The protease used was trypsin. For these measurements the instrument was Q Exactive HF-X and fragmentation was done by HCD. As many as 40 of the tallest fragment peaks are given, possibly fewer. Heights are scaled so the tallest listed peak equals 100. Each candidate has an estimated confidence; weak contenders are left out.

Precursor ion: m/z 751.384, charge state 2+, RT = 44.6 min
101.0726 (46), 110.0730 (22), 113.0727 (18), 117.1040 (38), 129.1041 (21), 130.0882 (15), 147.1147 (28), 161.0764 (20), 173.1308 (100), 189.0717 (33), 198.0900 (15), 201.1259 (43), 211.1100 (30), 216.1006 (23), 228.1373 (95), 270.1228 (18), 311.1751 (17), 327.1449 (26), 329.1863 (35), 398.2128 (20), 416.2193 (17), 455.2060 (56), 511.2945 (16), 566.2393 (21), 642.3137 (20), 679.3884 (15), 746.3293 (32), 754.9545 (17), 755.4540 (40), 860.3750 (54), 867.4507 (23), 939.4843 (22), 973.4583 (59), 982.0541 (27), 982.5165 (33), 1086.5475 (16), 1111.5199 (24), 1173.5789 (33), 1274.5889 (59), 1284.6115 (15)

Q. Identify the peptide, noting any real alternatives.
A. TVQSLLNYQGAGHN
Posterior probability: 0.99
Alternatives: n/a

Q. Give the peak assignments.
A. 270.1228 = y2; 327.1449 = y3; 455.2060 = y5; 746.3293 = y7; 860.3750 = y8; 973.4583 = y9; 1086.5475 = y10; 1173.5789 = y11; 201.1259 = b2; 329.1863 = b3; 416.2193 = b4; 566.2393 = y6-NH3; 1284.6115 = y12-NH3; 642.3137 = y12-H2O++; 311.1751 = b3-H2O; 398.2128 = b4-H2O; 511.2945 = b5-H2O; 173.1308 = a2; 198.0900 = internal QS-H2O; 216.1006 = internal QS; 228.1373 = internal VQ; 101.0726 = imm. Q; 110.0730 = imm. H

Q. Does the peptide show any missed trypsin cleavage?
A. The peptide contains none.